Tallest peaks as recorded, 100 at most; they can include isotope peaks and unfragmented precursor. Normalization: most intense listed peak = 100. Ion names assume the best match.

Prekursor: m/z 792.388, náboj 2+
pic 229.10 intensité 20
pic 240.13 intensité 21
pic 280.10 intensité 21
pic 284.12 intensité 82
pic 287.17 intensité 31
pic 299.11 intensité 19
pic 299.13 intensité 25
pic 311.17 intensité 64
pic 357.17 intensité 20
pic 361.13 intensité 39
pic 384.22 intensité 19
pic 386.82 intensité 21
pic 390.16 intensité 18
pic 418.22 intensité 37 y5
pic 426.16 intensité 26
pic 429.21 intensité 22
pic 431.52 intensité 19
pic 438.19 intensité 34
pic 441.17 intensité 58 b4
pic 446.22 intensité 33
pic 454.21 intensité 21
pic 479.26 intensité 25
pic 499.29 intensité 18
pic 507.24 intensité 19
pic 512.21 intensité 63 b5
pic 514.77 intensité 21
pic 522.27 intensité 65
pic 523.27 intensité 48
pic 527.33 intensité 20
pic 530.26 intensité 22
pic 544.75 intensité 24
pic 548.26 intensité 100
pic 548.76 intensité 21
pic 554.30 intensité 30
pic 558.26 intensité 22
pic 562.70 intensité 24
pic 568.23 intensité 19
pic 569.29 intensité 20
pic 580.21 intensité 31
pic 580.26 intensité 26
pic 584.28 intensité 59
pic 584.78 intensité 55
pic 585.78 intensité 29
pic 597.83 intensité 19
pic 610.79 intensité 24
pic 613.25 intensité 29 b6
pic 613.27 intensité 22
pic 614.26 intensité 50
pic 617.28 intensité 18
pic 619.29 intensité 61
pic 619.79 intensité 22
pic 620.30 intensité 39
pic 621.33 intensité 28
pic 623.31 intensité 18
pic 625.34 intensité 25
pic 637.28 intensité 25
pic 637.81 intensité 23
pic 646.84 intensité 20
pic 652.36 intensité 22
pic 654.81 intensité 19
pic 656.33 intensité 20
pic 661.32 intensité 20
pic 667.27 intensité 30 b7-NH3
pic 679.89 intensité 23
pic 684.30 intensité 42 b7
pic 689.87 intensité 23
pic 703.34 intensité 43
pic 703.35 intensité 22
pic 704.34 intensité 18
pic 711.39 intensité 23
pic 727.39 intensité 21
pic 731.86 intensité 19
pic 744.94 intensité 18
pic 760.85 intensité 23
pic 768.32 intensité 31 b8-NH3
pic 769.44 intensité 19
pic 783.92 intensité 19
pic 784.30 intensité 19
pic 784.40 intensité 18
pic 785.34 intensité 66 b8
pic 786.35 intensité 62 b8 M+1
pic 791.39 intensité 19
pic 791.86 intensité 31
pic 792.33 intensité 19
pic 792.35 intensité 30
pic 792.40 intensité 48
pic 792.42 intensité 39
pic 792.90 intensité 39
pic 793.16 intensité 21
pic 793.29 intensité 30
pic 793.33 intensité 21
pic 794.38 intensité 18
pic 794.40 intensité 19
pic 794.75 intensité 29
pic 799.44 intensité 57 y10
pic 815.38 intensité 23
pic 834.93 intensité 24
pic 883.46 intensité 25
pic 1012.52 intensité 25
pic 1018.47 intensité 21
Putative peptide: NNPDATATPGGVAASVAA [probable, 90%]
PTMs: none
Bond coverage: 6 of 17
Protein: Late embryogenesis abundant protein D-34-like (LOC101515330, A0A1S2XYX3)
Residues: 231-248
Protein's organism: Cicer arietinum

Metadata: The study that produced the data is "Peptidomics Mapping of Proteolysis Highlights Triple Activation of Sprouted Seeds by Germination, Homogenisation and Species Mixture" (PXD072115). The study examines how germination, homogenisation of sprouts and co-incubation of homogenates from different species enhance proteolysis of seed proteins. Peptides released from chickpea, lentil, mung bean and broccoli were profiled in soaked seeds, sprouted seeds, and homogenised sprouts incubated alone or mixed with other species. The mass spectrometer used for acquisition was timsTOF Pro.